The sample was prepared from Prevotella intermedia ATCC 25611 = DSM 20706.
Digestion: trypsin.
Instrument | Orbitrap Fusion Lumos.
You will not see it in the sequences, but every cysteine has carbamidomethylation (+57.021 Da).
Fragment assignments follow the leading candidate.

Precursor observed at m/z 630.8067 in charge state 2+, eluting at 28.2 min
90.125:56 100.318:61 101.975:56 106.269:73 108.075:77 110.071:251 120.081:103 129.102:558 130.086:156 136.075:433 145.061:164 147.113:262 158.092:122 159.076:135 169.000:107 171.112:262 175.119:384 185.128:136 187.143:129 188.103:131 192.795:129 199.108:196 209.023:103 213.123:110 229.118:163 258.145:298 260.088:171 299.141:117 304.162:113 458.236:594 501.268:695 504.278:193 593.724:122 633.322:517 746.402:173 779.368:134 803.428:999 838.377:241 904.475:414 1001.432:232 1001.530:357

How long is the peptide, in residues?
Number of residues: 12.

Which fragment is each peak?
mz,ion
145.061,b2
158.092,y1-NH3
159.076,internal TG
171.112,internal GI
175.119,y1
199.108,internal PT
229.118,internal VE
260.088,b3
304.162,y2
501.268,y9²⁺
504.278,y4
633.322,y5
746.402,y6
803.428,y7
904.475,y8
1001.530,y9

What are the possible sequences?
SGDPTGIETVER - 99%

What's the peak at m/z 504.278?
m/z 504.278 is identified as y4, representing the last 4 residues (TVER), charge 1+.